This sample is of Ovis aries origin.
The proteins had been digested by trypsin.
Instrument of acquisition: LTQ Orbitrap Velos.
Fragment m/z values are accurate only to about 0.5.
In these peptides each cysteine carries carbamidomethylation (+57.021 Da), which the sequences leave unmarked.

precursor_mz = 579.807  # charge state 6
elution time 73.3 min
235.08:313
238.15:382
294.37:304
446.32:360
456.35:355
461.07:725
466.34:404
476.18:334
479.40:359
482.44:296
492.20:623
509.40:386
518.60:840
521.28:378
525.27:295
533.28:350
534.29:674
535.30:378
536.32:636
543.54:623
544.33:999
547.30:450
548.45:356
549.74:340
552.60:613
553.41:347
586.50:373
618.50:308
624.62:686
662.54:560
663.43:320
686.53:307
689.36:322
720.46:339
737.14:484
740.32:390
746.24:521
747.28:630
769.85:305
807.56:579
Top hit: GHGEKVAAALTKAVGHLDDLPGTLSDLSDLHAHK
Probability correct: 0.90
Other candidates: none
Elemental formula: C151H245N45O49; Theoretical neutral mass: 3472.8063 Da; Intensity explained: 15%; Precursor neutral mass: 3472.798 Da; Stretches of unproven order: G1-K5, V6-L27, D29-L30, H31-K34
Fragment ions: 492.20 is y4 | 509.40 is b5 | 518.60 is b11++ or y9++ | 720.46 is y6 | 807.56 is y7